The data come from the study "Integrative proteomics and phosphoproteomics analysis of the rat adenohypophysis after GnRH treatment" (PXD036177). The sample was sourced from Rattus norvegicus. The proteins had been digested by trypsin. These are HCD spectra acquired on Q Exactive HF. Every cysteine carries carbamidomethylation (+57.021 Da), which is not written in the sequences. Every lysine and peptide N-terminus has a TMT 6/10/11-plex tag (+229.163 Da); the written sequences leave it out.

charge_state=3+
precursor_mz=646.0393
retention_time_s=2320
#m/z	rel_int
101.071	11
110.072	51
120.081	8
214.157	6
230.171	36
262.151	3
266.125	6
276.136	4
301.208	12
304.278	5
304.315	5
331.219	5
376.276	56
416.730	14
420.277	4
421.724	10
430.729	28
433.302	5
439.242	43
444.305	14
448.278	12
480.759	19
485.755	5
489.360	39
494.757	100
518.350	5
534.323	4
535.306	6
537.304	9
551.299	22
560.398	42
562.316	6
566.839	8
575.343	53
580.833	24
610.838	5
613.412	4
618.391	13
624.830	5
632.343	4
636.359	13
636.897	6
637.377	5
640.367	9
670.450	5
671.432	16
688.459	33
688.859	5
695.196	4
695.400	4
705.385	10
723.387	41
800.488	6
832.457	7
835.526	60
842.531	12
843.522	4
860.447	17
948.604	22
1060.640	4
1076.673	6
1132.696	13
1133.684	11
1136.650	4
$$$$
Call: AYATSHQIFQAIK
Confidence in the match: almost certain
PTMs: only the fixed ones | Matched intensity: 67% | Cleavages seen: 11 of 12 | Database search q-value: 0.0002 | From protein: MICOS complex subunit (Apool, A6IV95) | Organism: Rattus norvegicus | Order not shown by the fragments: Y2-A3
Peak assignments: y1 = 376.276, y2 = 489.360, y3 = 560.398, y4 = 688.459, y5 = 835.526, y6 = 948.604, y7 = 1076.673, b1 = 301.208, b3 = 535.306, b4 = 636.359, b5 = 723.387, b6 = 860.447, b6(2+) = 430.729, b7(2+) = 494.757, b8(2+) = 551.299, b9(2+) = 624.830, b10(2+) = 688.859, y4-H2O = 670.450, y4-NH3 = 671.432, b5-H2O = 705.385, b6-H2O(2+) = 421.724, b7-H2O(2+) = 485.755, a6 = 832.457, p-NH3(3+) = 640.367, internal HQ = 266.125, internal FQ = 276.136, Q immonium = 101.071, H immonium = 110.072, F immonium = 120.081, intact tag = 230.171